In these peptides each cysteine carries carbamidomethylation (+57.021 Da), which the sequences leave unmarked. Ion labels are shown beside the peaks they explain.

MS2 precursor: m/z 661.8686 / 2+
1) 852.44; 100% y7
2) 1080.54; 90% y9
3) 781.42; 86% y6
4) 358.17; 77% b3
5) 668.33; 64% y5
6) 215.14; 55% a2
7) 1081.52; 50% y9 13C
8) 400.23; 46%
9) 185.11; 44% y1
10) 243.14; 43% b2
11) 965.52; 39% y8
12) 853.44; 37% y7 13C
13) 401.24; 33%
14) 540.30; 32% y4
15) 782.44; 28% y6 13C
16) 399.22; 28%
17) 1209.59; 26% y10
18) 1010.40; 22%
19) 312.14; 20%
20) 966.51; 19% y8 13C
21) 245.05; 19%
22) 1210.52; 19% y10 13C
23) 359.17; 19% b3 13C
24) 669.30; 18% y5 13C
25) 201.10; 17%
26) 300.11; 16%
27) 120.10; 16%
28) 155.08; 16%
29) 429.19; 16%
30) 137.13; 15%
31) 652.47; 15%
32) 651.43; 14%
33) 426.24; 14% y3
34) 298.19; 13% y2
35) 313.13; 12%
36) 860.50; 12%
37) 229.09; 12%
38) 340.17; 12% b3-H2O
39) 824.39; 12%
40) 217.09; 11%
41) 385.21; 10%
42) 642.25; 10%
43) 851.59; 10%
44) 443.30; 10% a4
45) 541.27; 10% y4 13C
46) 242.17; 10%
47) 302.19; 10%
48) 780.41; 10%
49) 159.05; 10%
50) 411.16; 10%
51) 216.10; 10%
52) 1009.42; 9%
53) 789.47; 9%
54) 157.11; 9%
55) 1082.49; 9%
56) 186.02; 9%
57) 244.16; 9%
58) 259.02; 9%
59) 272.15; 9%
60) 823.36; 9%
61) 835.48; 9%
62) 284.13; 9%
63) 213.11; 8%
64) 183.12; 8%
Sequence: IEDLALQNQIR(+10.01) (secure, 99%)
Modifications: a heavy SILAC label on R11
Molecular formula: C50[13C]6H97N13[15N]4O19
Theoretical neutral mass: 1321.7229 Da
Precursor mass error: -0.2 ppm
Share of listed intensity explained: 62%
Stretches of unproven order: none

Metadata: Sample source (organism): Homo sapiens. The data come from Orbitrap Fusion. Fragment masses are of low resolution, good to about 0.5 m/z.